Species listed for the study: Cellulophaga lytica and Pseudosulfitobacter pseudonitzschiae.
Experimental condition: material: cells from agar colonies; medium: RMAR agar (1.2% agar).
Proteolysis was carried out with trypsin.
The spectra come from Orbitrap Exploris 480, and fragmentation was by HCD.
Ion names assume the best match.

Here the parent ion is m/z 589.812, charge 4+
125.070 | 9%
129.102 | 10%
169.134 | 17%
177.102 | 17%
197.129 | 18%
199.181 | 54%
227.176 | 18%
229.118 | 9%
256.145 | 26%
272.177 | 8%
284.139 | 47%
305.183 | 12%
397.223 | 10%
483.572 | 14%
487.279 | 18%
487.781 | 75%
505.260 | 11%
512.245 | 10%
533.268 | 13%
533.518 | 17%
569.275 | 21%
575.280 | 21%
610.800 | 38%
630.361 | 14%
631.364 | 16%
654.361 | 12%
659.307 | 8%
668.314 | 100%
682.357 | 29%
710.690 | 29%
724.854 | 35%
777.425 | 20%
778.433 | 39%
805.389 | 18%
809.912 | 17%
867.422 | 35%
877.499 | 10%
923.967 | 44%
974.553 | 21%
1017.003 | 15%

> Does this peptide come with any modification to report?
No, none.

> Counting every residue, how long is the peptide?
Residues: 21.

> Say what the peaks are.
  305.183 y3
  505.260 y5
  805.389 y7
  575.280 y10 2+
  610.800 y11 2+
  724.854 y13 2+
  483.572 y13 3+
  809.912 y15 2+
  867.422 y16 2+
  923.967 y17 2+
  1017.003 y18 2+
  710.690 y19 3+
  533.268 y19 4+
  227.176 b2
  129.102 y1-H2O
  659.307 y12-H2O 2+
  777.425 b7-H2O
  199.181 a2
  229.118 internal ID
  256.145 internal PW-CO
  284.139 internal PW
  397.223 internal LPW
  569.275 internal PWIDG
  682.357 internal PWIDGL
  533.518 y19 4+ M+1

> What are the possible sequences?
LLPWIDGLLDASEKHYAETGK (high, 99%)